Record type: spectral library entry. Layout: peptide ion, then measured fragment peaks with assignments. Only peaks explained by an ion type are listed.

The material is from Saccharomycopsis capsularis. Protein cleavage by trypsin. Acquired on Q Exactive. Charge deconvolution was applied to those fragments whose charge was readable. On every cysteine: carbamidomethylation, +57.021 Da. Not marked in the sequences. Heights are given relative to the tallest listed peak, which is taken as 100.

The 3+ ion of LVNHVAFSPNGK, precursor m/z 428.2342
110.071 / 52 "imm(H)"; 120.081 / 86 "imm(F)"; 129.102 / 100 "y1-18"; 130.086 / 33 "y1-17"; 147.112 / 45 "y1"; 185.164 / 35 "a2"
186.123 / 7 "y2-18"; 204.133 / 26 "y2"; 269.125 / 8 "internal PNG"; 301.151 / 8 "y3-17"; 318.177 / 9 "y3"; 351.176 / 29 "internal VNH"
415.228 / 47 "y4"; 422.213 / 7 "internal NHVA"; 436.266 / 10 "a4"; 464.259 / 7 "b4"; 478.750 / 8 "y9^2+"; 502.261 / 18 "y5"
563.328 / 7 "b5"; 649.326 / 8 "y6"; 720.364 / 27 "y7"; 819.429 / 15 "y8"
Reliability: 0.99

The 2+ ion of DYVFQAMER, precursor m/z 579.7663
101.071 / 9 "imm(Q)"; 102.055 / 10 "imm(E)"; 104.053 / 5 "imm(M)"; 120.081 / 73 "imm(F)"; 136.075 / 53 "imm(Y)"; 175.119 / 30 "y1"
251.102 / 100 "a2"; 276.132 / 8 "internal FQ"; 279.097 / 48 "b2"; 378.166 / 5 "b3"; 435.202 / 5 "y3"; 506.238 / 20 "y4"
634.295 / 24 "y5"; 781.365 / 62 "y6"; 880.430 / 25 "y7"
Reliability: 0.99